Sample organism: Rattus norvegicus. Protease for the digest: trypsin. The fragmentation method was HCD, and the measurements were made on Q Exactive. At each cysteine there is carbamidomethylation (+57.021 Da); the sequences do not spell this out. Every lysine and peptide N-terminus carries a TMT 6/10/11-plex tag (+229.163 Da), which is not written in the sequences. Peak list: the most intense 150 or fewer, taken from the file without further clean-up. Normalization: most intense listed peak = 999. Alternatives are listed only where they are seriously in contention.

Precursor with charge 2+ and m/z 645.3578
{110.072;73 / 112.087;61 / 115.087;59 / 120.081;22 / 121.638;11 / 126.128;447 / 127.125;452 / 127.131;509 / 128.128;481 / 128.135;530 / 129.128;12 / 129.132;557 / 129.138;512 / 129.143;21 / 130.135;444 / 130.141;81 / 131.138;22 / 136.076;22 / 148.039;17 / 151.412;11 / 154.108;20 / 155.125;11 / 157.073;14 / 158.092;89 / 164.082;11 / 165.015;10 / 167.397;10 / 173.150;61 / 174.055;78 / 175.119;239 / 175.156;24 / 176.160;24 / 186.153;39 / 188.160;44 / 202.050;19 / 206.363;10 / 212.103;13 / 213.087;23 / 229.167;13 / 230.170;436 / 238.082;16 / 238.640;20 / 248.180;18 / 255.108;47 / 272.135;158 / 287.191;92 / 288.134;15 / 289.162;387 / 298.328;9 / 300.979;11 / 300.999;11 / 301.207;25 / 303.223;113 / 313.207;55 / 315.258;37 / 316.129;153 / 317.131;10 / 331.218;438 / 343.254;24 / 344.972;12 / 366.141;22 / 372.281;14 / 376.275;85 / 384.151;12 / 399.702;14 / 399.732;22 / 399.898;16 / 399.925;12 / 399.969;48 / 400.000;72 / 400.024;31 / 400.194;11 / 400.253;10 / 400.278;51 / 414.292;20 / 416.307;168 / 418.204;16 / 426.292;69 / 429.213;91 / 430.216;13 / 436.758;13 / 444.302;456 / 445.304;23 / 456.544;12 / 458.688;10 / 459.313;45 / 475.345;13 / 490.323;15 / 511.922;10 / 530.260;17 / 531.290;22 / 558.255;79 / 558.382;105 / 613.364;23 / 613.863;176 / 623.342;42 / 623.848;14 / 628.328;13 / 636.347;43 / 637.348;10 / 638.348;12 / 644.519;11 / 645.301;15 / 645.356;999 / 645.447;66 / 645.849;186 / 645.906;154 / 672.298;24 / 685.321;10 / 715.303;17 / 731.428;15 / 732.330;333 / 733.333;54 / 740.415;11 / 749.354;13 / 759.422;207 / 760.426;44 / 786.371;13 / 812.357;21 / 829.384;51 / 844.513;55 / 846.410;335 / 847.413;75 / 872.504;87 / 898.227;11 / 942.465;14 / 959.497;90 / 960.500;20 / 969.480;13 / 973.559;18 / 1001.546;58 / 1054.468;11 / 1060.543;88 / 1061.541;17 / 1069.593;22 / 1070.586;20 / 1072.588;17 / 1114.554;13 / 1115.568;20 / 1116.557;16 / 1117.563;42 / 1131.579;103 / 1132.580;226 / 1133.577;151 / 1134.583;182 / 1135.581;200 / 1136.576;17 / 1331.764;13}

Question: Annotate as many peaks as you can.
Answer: 175.119 y1 | 289.162 y2 | 418.204 y3 | 531.290 y4 | 749.354 y5 | 846.410 y6 | 959.497 y7 | 331.218 b1 | 444.302 b2 | 759.422 b4 | 872.504 b5 | 1001.546 b6 | 158.092 y1-NH3 | 272.135 y2-NH3 | 400.194 y3-H2O | 732.330 y5-NH3 | 829.384 y6-NH3 | 942.465 y7-NH3 | 426.292 b2-H2O | 303.223 a1 | 416.307 a2 | 731.428 a4 | 844.513 a5 | 973.559 a6 | 636.347 precursor-H2O²⁺ | 645.356 precursor²⁺ | 288.134 internal-PW(+31.99)-CO | 316.129 internal-PW(+31.99) | 429.213 internal-IPW(+31.99) | 558.255 internal-PW(+31.99)LE | 672.298 internal-PW(+31.99)LEN | 112.087 imm(R-NH3) | 230.170 intact tag | 126.128 reporter | 127.125 reporter | 127.131 reporter | 128.128 reporter | 128.135 reporter | 129.128 reporter | 129.132 reporter | 129.138 reporter | 129.143 reporter | 130.135 reporter | 130.141 reporter | 131.138 reporter | 317.131 internal-PW(+31.99) isotope | 430.216 internal-IPW(+31.99) isotope | 445.304 b2 isotope | 733.333 y5-NH3 isotope | 760.426 b4 isotope | 847.413 y6 isotope | 960.500 y7 isotope

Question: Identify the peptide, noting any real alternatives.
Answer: {"TIPW(+31.99)LENR": "fairly confident"}

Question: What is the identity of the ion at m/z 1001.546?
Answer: At m/z 1001.546: b6, corresponding to the first 6 residues (TIPWLE), charge 1+.

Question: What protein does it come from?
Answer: Alpha-actinin-1 (Actn1, Q9Z1P2), residues 293 to 300; it is shared, with other genes numbering 2.

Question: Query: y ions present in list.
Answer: y1, y2, y3, y4, y5, y6 and y7.

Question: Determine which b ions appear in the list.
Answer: b1, b2, b4, b5 and b6.